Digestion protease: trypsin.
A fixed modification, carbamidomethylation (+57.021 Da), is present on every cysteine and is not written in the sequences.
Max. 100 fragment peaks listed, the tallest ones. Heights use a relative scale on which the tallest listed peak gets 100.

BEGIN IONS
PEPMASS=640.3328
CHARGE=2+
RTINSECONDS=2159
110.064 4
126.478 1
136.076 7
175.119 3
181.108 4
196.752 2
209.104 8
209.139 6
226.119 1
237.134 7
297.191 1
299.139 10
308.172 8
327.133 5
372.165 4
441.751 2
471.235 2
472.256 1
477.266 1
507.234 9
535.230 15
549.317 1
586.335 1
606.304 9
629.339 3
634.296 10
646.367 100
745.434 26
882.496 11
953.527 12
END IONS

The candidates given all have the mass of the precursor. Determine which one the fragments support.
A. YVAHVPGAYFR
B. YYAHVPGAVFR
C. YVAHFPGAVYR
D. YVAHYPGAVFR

Candidate B, YYAHVPGAVFR.

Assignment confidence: 99%
Peak labels: 136.08 [Y immonium], 175.12 [y1], 181.11 [internal AH-CO], 209.10 [internal AH], 209.14 [internal HV-CO], 226.12 [internal PGA], 237.13 [internal HV], 299.14 [a2], 308.17 [internal AHV], 327.13 [b2], 372.17 [internal YAH], 441.75 [y8(2+)], 471.24 [internal YAHV], 472.26 [internal PGAVF], 477.27 [y9(2+)], 507.23 [a4], 535.23 [b4], 549.32 [y5], 606.30 [a5], 629.34 [y6-NH3], 634.30 [b5], 646.37 [y6], 745.43 [y7], 882.50 [y8], 953.53 [y9]